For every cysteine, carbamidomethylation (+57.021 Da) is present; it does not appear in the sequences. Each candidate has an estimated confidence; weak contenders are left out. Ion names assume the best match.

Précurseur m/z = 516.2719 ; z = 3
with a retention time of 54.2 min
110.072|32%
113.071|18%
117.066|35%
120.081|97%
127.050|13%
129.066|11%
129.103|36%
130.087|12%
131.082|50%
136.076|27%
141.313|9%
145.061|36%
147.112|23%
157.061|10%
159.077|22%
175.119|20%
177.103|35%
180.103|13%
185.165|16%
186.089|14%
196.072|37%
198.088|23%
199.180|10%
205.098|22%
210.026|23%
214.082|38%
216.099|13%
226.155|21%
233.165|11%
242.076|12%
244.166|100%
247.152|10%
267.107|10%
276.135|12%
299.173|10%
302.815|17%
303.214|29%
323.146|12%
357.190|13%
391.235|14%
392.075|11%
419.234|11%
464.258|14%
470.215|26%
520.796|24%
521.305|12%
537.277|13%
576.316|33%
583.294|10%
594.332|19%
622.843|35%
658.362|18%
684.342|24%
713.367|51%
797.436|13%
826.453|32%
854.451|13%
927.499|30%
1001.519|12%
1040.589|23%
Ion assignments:
y1 147.112
y2 244.166
y3 391.235
y5 576.316
y6 713.367
y6++ 357.190
y7 826.453
y8 927.499
y8++ 464.258
y9 1040.589
y9++ 520.796
y10++ 594.332
y11++ 622.843
y12++ 658.362
b2 145.061
y1-H2O 129.103
y1-NH3 130.087
y2-H2O 226.155
b2-H2O 127.050
b3-H2O 214.082
a2 117.066
internal-AG 129.066
internal-SA-CO 131.082
internal-SA 159.077
internal-GF-CO 177.103
internal-NA 186.089
internal-SAG-H2O 198.088
internal-GF 205.098
internal-SAG 216.099
internal-AGF 276.135
internal-HNA 323.146
internal-HNAF 470.215
imm(H) 110.072
imm(F) 120.081
Leading candidate: GSSAGFLTLHNAFPK - almost certain, 99%
Chemical formula: C71H107N19O20
Theoretical neutral mass: 1545.7940 Da
Mass error: -0.1 ppm
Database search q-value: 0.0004
Residues whose order the peaks leave open: G1-S2, N11-A12

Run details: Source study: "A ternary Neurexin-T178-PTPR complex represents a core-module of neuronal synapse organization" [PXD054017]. Organisms in this study: Mus musculus and Rattus norvegicus. Protein cleavage by trypsin.